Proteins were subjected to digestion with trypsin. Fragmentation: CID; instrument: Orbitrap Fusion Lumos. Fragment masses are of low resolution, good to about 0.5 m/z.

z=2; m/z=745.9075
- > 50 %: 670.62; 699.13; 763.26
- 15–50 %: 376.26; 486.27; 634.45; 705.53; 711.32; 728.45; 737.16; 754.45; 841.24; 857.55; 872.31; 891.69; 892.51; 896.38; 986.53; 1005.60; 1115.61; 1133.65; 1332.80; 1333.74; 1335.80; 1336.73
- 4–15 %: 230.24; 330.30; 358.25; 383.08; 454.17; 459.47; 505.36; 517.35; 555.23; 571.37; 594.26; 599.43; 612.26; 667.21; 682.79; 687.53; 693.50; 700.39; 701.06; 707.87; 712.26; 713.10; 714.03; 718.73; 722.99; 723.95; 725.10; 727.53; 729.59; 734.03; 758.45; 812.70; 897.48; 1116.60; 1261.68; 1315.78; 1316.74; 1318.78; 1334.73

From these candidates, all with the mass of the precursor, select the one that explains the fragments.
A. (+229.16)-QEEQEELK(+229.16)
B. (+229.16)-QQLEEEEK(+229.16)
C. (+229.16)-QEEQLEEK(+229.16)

(+229.16)-QQLEEEEK(+229.16), choice B. Matched fragment ions of the b and y series: 4 for A, 14 for B and 8 for C.

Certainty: 0.99
Identified fragments: 763.26 y4; 737.16 parent-H2O++; 1115.61 b7; 1133.65 y7; 728.45 b4; 892.51 y5; 1005.60 y6; 986.53 b6; 857.55 b5; 376.26 y1; 634.45 y3; 486.27 b2; 505.36 y2; 358.25 b1; 599.43 b3; 330.30 a1; 571.37 a3; 700.39 a4; 729.59 b4 13C